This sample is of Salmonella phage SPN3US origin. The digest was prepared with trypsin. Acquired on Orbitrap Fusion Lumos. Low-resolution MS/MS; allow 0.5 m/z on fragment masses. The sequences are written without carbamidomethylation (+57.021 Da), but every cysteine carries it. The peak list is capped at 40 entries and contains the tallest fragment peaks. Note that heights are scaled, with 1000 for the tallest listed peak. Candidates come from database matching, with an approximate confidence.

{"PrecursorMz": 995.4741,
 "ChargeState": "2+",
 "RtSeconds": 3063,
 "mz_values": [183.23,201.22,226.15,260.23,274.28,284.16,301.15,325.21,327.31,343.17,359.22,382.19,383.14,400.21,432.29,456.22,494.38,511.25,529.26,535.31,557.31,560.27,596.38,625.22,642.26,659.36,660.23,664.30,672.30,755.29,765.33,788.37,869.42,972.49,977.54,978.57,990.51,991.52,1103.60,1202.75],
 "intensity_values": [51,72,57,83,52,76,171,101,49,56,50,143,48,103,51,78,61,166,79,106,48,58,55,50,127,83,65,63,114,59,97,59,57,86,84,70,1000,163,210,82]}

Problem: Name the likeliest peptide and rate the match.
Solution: EVNGEMQVIPQTETDTAK
Chance of being right: 0.99

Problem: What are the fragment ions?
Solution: 535.31 (y5); 664.30 (y6); 765.33 (y7); 990.51 (y9); 1103.60 (y10); 1202.75 (y11); 343.17 (b3); 400.21 (b4); 529.26 (b5); 788.37 (b7); 301.15 (y3-18); 325.21 (b3-18); 382.19 (b4-18); 511.25 (b5-18); 642.26 (b6-18); 869.42 (b8-18); 972.49 (y9-18 or a9); 991.52 (y9 13C)